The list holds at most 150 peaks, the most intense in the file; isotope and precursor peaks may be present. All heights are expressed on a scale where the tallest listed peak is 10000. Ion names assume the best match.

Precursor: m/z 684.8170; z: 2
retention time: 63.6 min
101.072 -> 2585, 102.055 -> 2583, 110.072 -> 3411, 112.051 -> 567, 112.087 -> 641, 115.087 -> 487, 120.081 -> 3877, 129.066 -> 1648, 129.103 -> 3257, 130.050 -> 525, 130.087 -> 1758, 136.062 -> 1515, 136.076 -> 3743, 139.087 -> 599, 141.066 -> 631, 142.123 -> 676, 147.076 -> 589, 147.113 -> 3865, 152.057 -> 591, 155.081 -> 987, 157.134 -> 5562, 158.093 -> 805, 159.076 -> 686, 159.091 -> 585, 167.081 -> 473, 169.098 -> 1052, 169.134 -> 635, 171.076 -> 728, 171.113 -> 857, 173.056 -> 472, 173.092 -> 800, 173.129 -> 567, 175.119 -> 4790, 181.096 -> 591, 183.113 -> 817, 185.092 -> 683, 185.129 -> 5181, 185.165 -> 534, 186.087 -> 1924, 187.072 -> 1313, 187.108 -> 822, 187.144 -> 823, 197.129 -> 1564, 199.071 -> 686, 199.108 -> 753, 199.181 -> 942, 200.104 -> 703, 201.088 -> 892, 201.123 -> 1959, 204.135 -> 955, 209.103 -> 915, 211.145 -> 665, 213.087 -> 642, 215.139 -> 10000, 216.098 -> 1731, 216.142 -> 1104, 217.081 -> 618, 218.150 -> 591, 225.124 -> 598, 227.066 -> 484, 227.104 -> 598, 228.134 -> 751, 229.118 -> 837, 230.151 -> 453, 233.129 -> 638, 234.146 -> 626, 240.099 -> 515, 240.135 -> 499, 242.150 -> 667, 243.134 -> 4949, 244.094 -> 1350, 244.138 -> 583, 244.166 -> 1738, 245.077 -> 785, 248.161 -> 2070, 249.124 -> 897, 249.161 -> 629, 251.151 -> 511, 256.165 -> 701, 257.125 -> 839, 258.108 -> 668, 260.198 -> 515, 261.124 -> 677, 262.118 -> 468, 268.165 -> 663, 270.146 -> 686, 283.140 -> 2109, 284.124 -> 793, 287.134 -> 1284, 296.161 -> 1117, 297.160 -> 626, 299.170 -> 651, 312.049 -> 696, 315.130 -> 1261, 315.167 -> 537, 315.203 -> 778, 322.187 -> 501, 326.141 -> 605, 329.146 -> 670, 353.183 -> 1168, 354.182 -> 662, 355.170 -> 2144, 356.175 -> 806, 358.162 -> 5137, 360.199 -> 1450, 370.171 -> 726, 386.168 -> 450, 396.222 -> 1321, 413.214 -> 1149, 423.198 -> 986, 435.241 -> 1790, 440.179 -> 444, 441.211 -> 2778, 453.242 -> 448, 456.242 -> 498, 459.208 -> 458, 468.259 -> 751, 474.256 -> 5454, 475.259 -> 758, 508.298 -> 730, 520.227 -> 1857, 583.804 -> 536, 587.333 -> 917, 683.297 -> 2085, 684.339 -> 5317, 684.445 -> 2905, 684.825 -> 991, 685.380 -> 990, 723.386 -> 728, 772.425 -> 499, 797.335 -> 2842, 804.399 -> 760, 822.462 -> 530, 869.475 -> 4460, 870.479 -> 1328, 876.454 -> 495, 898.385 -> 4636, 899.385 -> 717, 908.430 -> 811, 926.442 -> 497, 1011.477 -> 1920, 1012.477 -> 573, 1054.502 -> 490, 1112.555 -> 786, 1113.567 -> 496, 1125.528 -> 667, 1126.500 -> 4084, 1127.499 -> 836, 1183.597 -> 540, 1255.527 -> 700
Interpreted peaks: y1 +R = 175.12; y3 +GQ = 360.20; y4 +C(cam) = 520.23; y6 +NY = 797.34; y7 +T = 898.39; y8 +L = 1011.48; y9 +D = 1126.50; y10 +E = 1255.53; b2 +LE = 243.13; b3 +D = 358.16; y1-NH3 = 158.09; b2-H2O = 225.12; a2 = 215.14; int. EDLT = 459.21; imm(Q) = 101.07; imm(E) = 102.06; imm(R-NH3) = 112.09; imm(Y) = 136.08; a2 iso1 = 216.14; b2 iso1 = 244.14; y7 iso1 = 899.39; y8 iso1 = 1012.48; y9 iso1 = 1127.50
Putative peptide: LEDLTNYC(cam)GQR [0.99]
Modified residues: carbamidomethylation on C8
Formula: C56H89N17O21S
Explained intensity: 28%
Backbone bonds with an ion: 8 of 10
Protein's organism: Caenorhabditis elegans
Measured neutral mass: 1367.619 Da
Order not fixed by the main ion series: N6-Y7, G9-Q10

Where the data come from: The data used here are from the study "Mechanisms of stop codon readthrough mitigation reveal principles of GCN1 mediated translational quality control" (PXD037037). The study covers Caenorhabditis elegans and Homo sapiens. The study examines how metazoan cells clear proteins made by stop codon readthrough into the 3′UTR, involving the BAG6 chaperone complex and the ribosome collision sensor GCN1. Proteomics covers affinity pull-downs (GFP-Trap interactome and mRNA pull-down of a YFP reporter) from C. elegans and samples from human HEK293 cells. The digest was prepared with trypsin. Spectra from Q Exactive HF, fragmentation method HCD.